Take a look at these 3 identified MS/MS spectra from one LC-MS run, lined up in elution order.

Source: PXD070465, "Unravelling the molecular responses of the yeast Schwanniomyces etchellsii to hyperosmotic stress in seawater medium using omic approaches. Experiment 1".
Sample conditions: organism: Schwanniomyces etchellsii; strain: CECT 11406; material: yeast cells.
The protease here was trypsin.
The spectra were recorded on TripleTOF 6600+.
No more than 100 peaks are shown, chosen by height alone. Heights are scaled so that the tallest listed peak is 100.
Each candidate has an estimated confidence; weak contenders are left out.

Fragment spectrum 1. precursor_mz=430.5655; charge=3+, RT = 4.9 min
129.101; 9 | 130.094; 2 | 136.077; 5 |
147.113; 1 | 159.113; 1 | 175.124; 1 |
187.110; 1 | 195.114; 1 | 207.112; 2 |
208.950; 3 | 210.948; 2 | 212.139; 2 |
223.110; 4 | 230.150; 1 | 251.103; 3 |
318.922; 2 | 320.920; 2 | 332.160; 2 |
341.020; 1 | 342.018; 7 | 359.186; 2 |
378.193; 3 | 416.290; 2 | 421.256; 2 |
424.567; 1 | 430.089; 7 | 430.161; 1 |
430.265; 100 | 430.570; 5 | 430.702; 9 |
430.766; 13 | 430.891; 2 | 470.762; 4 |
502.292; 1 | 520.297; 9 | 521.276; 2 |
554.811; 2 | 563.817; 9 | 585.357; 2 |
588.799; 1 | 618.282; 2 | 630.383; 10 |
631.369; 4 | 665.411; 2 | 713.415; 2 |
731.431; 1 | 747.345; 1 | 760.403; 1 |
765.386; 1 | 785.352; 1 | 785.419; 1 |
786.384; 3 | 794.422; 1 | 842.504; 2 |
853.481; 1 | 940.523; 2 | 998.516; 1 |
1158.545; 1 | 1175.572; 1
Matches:
* YSVSTSPHGVKK - high, 99%
Modified residues: none
Intensity explained: 21%
Order not fixed by the main ion series: T5-S6, P7-K11
Fragment assignments: 563.82 is y11^2, 129.10 is y1-H2O, 520.30 is y10^2, 136.08 is imm. Y, 470.76 is y9^2, 223.11 is a2, 251.10 is b2, 332.16 is b3-H2O, 554.81 is y11-H2O^2, 940.52 is y9, 665.41 is y6, 424.57 is parent-H2O^3, 147.11 is y1, 853.48 is y8

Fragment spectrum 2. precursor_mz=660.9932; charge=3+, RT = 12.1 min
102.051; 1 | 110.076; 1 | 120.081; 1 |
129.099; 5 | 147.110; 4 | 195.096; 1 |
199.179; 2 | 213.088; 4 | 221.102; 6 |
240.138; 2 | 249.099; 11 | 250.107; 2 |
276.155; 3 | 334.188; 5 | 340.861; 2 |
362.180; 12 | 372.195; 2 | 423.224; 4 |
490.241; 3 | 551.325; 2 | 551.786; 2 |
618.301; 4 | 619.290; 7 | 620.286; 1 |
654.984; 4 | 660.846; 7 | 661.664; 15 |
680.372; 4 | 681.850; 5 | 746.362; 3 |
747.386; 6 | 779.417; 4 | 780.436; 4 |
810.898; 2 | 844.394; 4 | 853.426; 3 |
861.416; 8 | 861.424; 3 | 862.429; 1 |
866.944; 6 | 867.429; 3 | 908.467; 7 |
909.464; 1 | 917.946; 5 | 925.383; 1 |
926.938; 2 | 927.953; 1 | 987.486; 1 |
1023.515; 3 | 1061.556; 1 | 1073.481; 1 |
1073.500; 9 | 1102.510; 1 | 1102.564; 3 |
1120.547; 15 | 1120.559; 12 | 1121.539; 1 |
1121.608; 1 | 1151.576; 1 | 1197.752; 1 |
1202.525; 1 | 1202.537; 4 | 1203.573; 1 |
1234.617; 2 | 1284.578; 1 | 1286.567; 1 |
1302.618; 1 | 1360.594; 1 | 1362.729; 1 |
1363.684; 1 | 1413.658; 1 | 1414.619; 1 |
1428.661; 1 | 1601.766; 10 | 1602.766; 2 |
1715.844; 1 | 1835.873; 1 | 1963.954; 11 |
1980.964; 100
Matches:
* [Gln->pyro-Glu]-QHLQEKNPDEVEKFEK - high, 99%
Modified residues: cyclisation to pyroglutamate on the N-terminus
Intensity explained: 72%
Order not fixed by the main ion series: Q1-H2
Fragment assignments: 1980.96 is parent, 1120.55 is y9, 362.18 is b3, 249.10 is b2, 1601.77 is y13-H2O, 1073.50 is b9, 619.29 is b5, 908.47 is y7, 221.10 is a2, 747.39 is b6, 866.94 is y14^2, 681.85 is y11^2, 917.95 is b15^2, 334.19 is a3, 779.42 is y6, 1202.54 is b10, 654.98 is parent-H2O^3, 423.22 is y3, 147.11 is y1, 213.09 is int PD, 680.37 is y5, 844.39 is b7-NH3, 1102.56 is y9-H2O, 276.16 is y2, 490.24 is b4, 746.36 is y12^2, 853.43 is b14^2, 861.42 is b7, 1023.52 is y8, 551.79 is y9-H2O^2, 1602.77 is y13-H2O iso1, 551.33 is y4, 1234.62 is y10, 1715.84 is y14-NH3, 120.08 is imm. F, 862.43 is b7 iso1, 909.46 is y7 iso1, 1284.58 is b11-NH3, 1413.66 is b12-NH3

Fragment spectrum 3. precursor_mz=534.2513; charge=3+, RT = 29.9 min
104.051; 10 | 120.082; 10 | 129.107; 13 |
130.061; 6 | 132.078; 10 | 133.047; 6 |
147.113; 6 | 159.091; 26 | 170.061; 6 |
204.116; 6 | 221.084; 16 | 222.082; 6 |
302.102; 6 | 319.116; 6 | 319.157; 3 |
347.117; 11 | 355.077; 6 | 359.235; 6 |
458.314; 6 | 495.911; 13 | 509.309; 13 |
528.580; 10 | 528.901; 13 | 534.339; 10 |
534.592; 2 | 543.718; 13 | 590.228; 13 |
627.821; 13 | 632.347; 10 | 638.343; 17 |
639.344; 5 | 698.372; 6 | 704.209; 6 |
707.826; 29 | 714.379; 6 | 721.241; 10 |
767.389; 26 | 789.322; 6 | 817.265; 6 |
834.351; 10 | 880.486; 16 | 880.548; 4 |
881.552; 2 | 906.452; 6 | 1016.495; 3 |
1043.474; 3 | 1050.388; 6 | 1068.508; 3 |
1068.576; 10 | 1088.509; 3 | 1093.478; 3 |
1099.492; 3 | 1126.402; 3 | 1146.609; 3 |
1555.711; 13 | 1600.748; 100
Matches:
* WC[Carbamidomethyl]WGMLEESFKK - fairly high, 90%
Modified residues: carbamidomethylation on C2
Intensity explained: 38%
Order not fixed by the main ion series: W3-G4, S9-K11
Fragment assignments: 707.83 is y11^2, 767.39 is y6, 159.09 is imm. W, 638.34 is y5, 880.49 is y7, 509.31 is y4, 590.23 is b4, 627.82 is y10^2, 347.12 is b2, 104.05 is imm. M, 120.08 is imm. F, 528.58 is parent-NH3^3, 834.35 is b6, 147.11 is y1, 319.12 is a2, 639.34 is y5 iso1